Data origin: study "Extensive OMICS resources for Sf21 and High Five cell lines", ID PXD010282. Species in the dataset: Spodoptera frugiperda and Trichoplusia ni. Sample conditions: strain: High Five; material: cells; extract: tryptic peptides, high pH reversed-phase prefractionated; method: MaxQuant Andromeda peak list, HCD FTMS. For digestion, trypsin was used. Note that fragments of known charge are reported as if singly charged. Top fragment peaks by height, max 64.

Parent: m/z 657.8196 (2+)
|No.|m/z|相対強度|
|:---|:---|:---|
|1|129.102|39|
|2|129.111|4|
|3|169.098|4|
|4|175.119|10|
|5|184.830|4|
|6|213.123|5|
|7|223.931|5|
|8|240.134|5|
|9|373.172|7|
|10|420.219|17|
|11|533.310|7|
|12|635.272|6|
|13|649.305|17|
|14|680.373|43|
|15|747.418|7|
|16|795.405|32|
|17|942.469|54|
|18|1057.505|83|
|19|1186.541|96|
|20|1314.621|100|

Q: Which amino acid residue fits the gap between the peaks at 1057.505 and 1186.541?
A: Here the gap is 129.036, a match for glutamate (E) with its residue mass of 129.043.

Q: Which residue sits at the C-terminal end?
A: That is arginine (R).

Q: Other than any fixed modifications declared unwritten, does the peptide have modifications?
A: No, there is none to report.

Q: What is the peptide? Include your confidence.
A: KEDFDFISGTR
P(correct): 0.99

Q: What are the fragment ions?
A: 175.119 y1 | 420.219 y4 | 533.310 y5 | 680.373 y6 | 795.405 y7 | 942.469 y8 | 1057.505 y9 | 1186.541 y10 | 373.172 b3 | 635.272 b5 | 240.134 b2-H2O | 649.305 p-NH3++

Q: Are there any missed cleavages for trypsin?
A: 1, C-terminal to K1.

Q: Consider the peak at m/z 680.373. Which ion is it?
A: The ion at m/z 680.373 is y6, corresponding to the last 6 residues (FISGTR), charge 1+.

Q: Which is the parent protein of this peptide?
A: Bifunctional 3'-phosphoadenosine 5'-phosphosulfate synthase isoform X1 (LOC118282358, A0A9R0DL78, Spodoptera frugiperda), residues 592 to 602 (other genes whose proteins hold it: 2).